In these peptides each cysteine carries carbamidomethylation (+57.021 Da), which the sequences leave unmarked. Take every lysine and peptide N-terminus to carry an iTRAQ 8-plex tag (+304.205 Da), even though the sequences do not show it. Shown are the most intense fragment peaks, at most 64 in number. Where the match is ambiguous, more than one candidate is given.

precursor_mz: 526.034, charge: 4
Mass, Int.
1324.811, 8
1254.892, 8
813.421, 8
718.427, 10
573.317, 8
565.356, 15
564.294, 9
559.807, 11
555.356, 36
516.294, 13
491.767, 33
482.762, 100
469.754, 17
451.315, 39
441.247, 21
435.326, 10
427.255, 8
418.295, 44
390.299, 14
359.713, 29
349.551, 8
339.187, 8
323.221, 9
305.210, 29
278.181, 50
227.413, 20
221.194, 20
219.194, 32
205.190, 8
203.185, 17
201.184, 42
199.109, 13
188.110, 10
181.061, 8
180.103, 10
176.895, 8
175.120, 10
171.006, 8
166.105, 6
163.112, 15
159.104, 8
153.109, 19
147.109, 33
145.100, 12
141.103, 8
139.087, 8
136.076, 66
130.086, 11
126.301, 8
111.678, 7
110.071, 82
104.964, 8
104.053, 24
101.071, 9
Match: IHYYTYMIM(+15.99)NK [low, 60%]; IHYYTYM(+15.99)IMNK [very low, 35%]
Too few site-determining ions to place the modification firmly.
From protein: Complement C3 (C3, A0A452DX18)
Neutral mass: 2100.107 Da
Fragment annotation, taking the likeliest candidate: 104.053 is Imm-M, 110.071 is Imm-H, 136.076 is Imm-Y, 278.181 is b(2)++, 305.210 is whole tag, 359.713 is b(3)++, 390.299 is a(1), 418.295 is b(1), 441.247 is b(4)++, 451.315 is y(1), 482.762 is b(5)-H2O++, 491.767 is b(5)++, 555.356 is b(2), 564.294 is b(6)-H2O++, 565.356 is y(2), 718.427 is b(3)

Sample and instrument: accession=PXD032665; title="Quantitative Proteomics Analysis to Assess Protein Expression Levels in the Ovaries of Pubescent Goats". The sample was sourced from Capra hircus. Digestion was done with trypsin. The instrument was Q Exactive HF.